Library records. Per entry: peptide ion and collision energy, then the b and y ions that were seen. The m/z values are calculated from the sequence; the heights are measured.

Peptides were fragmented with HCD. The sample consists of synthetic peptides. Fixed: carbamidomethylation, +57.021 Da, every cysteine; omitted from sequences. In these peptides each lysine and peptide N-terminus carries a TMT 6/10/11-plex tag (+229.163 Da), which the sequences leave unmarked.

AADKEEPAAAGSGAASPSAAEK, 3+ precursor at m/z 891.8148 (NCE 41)
Peak: 301.21 / 0.26 (b1)
Peak: 372.24 / 0.16 (b2)
Peak: 376.28 / 0.96 (y1)
Peak: 416.24 / 0.07 (y6++)
Peak: 422.77 / 0.05 (b4++)
Peak: 487.27 / 1.00 (b3)
Peak: 505.32 / 0.57 (y2)
Peak: 551.81 / 0.81 (b6++)
Peak: 576.36 / 0.52 (y3)
Peak: 600.34 / 0.35 (b7++)
Peak: 635.86 / 0.74 (b8++)
Peak: 647.39 / 0.38 (y4)
Peak: 671.37 / 0.58 (b9++)
Peak: 706.89 / 0.28 (b10++)
Peak: 734.42 / 0.35 (y5)
Peak: 735.40 / 0.31 (b11++)
Peak: 778.92 / 0.11 (b12++)
Peak: 807.43 / 0.24 (b13++)
Peak: 831.48 / 0.85 (y6)
Peak: 842.95 / 0.12 (b14++)
Peak: 878.47 / 0.05 (b15++)
Peak: 918.51 / 0.29 (y7)
Peak: 970.51 / 0.03 (b17++)
Peak: 973.57 / 0.14 (b5)
Peak: 989.55 / 0.14 (y8)
Peak: 1060.58 / 0.03 (y9)
Peak: 1102.61 / 0.18 (b6)
Peak: 1117.61 / 0.06 (y10)
Peak: 1199.67 / 0.03 (b7)
Peak: 1204.64 / 0.02 (y11)
Peak: 1261.66 / 0.03 (y12)
Peak: 1270.70 / 0.06 (b8)
Peak: 1341.74 / 0.04 (b9)
Peak: 1412.78 / 0.03 (b10)

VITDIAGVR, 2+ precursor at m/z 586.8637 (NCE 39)
Peak: 175.12 / 0.55 (y1)
Peak: 274.19 / 0.03 (y2)
Peak: 329.24 / 0.42 (b1)
Peak: 331.21 / 0.06 (y3)
Peak: 402.25 / 0.09 (y4)
Peak: 442.32 / 0.16 (b2)
Peak: 515.33 / 0.85 (y5)
Peak: 543.37 / 0.07 (b3)
Peak: 630.36 / 0.07 (y6)
Peak: 658.40 / 1.00 (b4)
Peak: 731.40 / 0.13 (y7)
Peak: 771.48 / 0.23 (b5)
Peak: 842.52 / 0.14 (b6)
Peak: 844.49 / 0.32 (y8)
Peak: 899.54 / 0.26 (b7)

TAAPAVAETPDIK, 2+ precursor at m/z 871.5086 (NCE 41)
Peak: 331.22 / 0.52 (b1)
Peak: 376.28 / 0.46 (y1)
Peak: 402.26 / 1.00 (b2)
Peak: 473.29 / 0.86 (b3)
Peak: 489.36 / 0.80 (y2)
Peak: 570.34 / 0.08 (b4)
Peak: 604.39 / 0.05 (y3)
Peak: 641.38 / 0.34 (b5)
Peak: 701.44 / 0.51 (y4)
Peak: 740.45 / 0.19 (b6)
Peak: 802.49 / 0.13 (y5)
Peak: 811.49 / 0.11 (b7)
Peak: 931.53 / 0.05 (y6)
Peak: 940.53 / 0.11 (b8)
Peak: 1002.57 / 0.08 (y7)
Peak: 1041.58 / 0.04 (b9)
Peak: 1101.64 / 0.02 (y8)
Peak: 1172.67 / 0.02 (y9)
Peak: 1253.66 / 0.02 (b11)
Peak: 1269.73 / 0.05 (y10)
Peak: 1340.76 / 0.01 (y11)

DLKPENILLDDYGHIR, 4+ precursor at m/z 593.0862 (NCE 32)
Peak: 175.12 / 0.05 (y1)
Peak: 213.13 / 0.02 (y3++)
Peak: 241.65 / 0.02 (y4++)
Peak: 288.20 / 0.03 (y2)
Peak: 323.18 / 0.05 (y5++)
Peak: 380.69 / 0.03 (y6++)
Peak: 408.27 / 0.25 (b3++)
Peak: 425.26 / 0.03 (y3)
Peak: 438.20 / 0.03 (y7++)
Peak: 482.28 / 0.14 (y4)
Peak: 494.75 / 0.06 (y8++)
Peak: 521.32 / 0.13 (b5++)
Peak: 551.29 / 0.01 (y9++)
Peak: 578.34 / 1.00 (b6++)
Peak: 634.88 / 0.88 (b7++)
Peak: 645.35 / 0.16 (y5)
Peak: 691.43 / 0.40 (b8++)
Peak: 747.97 / 0.03 (b9++)
Peak: 760.37 / 0.12 (y6)
Peak: 805.48 / 0.04 (b10++)
Peak: 863.00 / 0.13 (b11++)
Peak: 875.40 / 0.35 (y7)
Peak: 973.04 / 0.01 (b13++)
Peak: 988.48 / 0.31 (y8)
Peak: 1101.57 / 0.05 (y9)

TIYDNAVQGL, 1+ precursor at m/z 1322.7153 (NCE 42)
Peak: 132.10 / 0.01 (y1)
Peak: 331.22 / 1.00 (b1)
Peak: 444.30 / 0.40 (b2)
Peak: 607.37 / 0.13 (b3)
Peak: 722.39 / 0.70 (b4)
Peak: 836.44 / 0.31 (b5)
Peak: 907.47 / 0.06 (b6)

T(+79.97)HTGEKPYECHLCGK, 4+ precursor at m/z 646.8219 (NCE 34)
Peak: 297.17 / 0.05 (y3++)
Peak: 353.71 / 0.06 (y4++)
Peak: 376.28 / 0.11 (y1)
Peak: 398.21 / 0.03 (b6+++)
Peak: 411.18 / 0.11 (b1)
Peak: 422.24 / 0.12 (y5++)
Peak: 433.30 / 0.49 (y2)
Peak: 484.91 / 0.02 (b8+++)
Peak: 502.25 / 0.16 (y6++)
Peak: 527.93 / 0.04 (b9+++)
Peak: 566.78 / 0.02 (y7++)
Peak: 581.27 / 0.07 (b10+++)
Peak: 583.98 / 0.03 (y10+++)
Peak: 593.33 / 1.00 (y3)
Peak: 596.81 / 0.14 (b6++)
Peak: 626.96 / 0.13 (b11+++)
Peak: 646.00 / 0.03 (y12+++)
Peak: 664.65 / 0.05 (b12+++)
Peak: 679.68 / 0.03 (y13+++)
Peak: 696.83 / 0.04 (y9++)
Peak: 706.41 / 0.34 (y4)
Peak: 725.37 / 0.10 (y14+++)
Peak: 726.87 / 0.02 (b8++)
Peak: 791.39 / 0.09 (b9++)
Peak: 843.47 / 0.03 (y5)
Peak: 871.40 / 0.11 (b10++)
Peak: 939.93 / 0.04 (b11++)

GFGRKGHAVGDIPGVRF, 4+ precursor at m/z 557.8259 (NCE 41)
Peak: 166.09 / 0.08 (y1)
Peak: 287.19 / 0.02 (b1)
Peak: 288.17 / 0.08 (y5++)
Peak: 322.19 / 0.03 (y2)
Peak: 324.19 / 0.03 (b4++)
Peak: 354.56 / 0.01 (b6+++)
Peak: 400.25 / 0.06 (b7+++)
Peak: 421.26 / 0.02 (y3)
Peak: 423.92 / 0.04 (b8+++)
Peak: 434.26 / 0.03 (b2)
Peak: 456.95 / 0.03 (b9+++)
Peak: 475.95 / 0.03 (b10+++)
Peak: 478.28 / 0.14 (y4)
Peak: 491.28 / 0.03 (b3)
Peak: 502.82 / 0.01 (b5++)
Peak: 514.30 / 1.00 (b11+++)
Peak: 531.33 / 0.03 (b6++)
Peak: 551.99 / 0.10 (b12+++)
Peak: 575.33 / 0.44 (y5)
Peak: 584.34 / 0.04 (b13+++)
Peak: 599.86 / 0.03 (b7++)
Peak: 603.35 / 0.08 (b14+++)
Peak: 635.38 / 0.02 (b8++)
Peak: 636.37 / 0.05 (b15+++)
Peak: 647.38 / 0.02 (b4)
Peak: 688.41 / 0.25 (y6)
Peak: 770.94 / 0.19 (b11++)
Peak: 803.44 / 0.02 (y7)
Peak: 827.48 / 0.03 (b12++)
Peak: 860.46 / 0.06 (y8)
Peak: 904.52 / 0.02 (b14++)
Peak: 959.53 / 0.06 (y9)
Peak: 1030.57 / 0.02 (y10)

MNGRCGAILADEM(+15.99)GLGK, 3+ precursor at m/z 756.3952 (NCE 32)
Peak: 361.21 / 0.03 (b1)
Peak: 375.72 / 0.03 (y5++)
Peak: 376.28 / 0.11 (y1)
Peak: 424.71 / 0.05 (b5++)
Peak: 433.30 / 0.39 (y2)
Peak: 475.25 / 0.04 (b2)
Peak: 488.74 / 0.06 (b7++)
Peak: 545.28 / 0.11 (b8++)
Peak: 546.38 / 0.09 (y3)
Peak: 601.82 / 0.25 (b9++)
Peak: 603.40 / 0.30 (y4)
Peak: 637.34 / 0.14 (b10++)
Peak: 646.36 / 0.05 (y10++)
Peak: 694.85 / 1.00 (b11++)
Peak: 759.37 / 0.32 (b12++)
Peak: 832.89 / 0.12 (b13++)
Peak: 861.40 / 0.04 (b14++)
Peak: 879.48 / 0.14 (y6)
Peak: 917.94 / 0.07 (b15++)
Peak: 953.99 / 0.05 (y16++)
Peak: 994.51 / 0.07 (y7)

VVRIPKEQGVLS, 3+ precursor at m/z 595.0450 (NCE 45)
Peak: 106.05 / 0.17 (y1)
Peak: 219.13 / 0.41 (y2)
Peak: 292.71 / 0.62 (b3++)
Peak: 329.24 / 1.00 (b1)
Peak: 397.78 / 0.01 (b5++)
Peak: 428.31 / 0.55 (b2)
Peak: 576.41 / 0.06 (b6++)
Peak: 584.41 / 0.17 (b3)
Peak: 640.93 / 0.35 (b7++)
Peak: 704.96 / 0.46 (b8++)
Peak: 727.95 / 0.04 (y11++)
Peak: 733.47 / 0.41 (b9++)
Peak: 783.00 / 0.06 (b10++)
Peak: 794.54 / 0.15 (b5)
Peak: 1086.64 / 0.10 (y8)
Peak: 1454.89 / 0.02 (y11)

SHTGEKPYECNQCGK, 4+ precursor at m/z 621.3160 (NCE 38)
Peak: 297.17 / 0.06 (y3++)
Peak: 306.67 / 0.04 (b4++)
Peak: 317.20 / 0.05 (b1)
Peak: 366.88 / 0.18 (b6+++)
Peak: 371.19 / 0.08 (b5++)
Peak: 376.28 / 0.18 (y1)
Peak: 433.30 / 0.95 (y2)
Peak: 453.59 / 0.07 (b8+++)
Peak: 454.26 / 0.19 (b2)
Peak: 496.60 / 0.10 (b9+++)
Peak: 549.82 / 1.00 (b6++)
Peak: 587.96 / 0.15 (b11+++)
Peak: 593.33 / 0.64 (y3)
Peak: 630.65 / 0.10 (b12+++)
Peak: 679.88 / 0.18 (b8++)
Peak: 721.39 / 0.12 (y4)
Peak: 741.37 / 0.06 (b5)
Peak: 744.40 / 0.38 (b9++)
Peak: 824.41 / 0.11 (b10++)
Peak: 881.44 / 0.24 (b11++)
Peak: 945.46 / 0.10 (b12++)